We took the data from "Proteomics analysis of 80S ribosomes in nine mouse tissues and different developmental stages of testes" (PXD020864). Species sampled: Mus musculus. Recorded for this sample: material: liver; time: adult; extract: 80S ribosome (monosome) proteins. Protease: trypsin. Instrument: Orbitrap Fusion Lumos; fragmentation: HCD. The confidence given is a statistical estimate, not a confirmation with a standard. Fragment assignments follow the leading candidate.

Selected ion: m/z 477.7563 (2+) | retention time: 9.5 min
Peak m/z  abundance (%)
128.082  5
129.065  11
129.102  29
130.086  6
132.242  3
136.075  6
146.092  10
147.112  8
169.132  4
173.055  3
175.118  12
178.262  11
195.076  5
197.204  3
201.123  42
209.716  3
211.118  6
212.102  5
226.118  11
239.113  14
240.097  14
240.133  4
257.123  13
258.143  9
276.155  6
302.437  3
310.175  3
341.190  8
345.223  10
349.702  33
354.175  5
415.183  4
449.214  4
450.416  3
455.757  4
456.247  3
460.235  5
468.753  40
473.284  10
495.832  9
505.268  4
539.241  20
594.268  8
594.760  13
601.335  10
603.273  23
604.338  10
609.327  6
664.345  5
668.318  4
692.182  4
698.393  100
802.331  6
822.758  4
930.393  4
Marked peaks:
y1 +R	175.118
y3 +GL	345.223
y4 +Q	473.284
y5 +Q	601.335
y6 +P	698.393
y6++	349.702
b2 +QQ	257.123
b3 +P	354.175
y4-NH3	456.247
y6-NH3++	341.190
b2-H2O	239.113
b2-NH3	240.097
precursor-H2O++	468.753
int. QP	226.118
Candidate peptides:
1. QQPQQGLR (99%)
Modified residues: none
Molecular formula: C39H67N15O13
Monoisotopic mass: 953.5043 Da
Cleavages seen: 5 of 7
Source protein: Atlastin-2 (Atl2, Q6PA06)
Protein positions: 11-18
Organism: Mus musculus
Neutral mass: 953.498 Da
Order taken from the database: G6-L7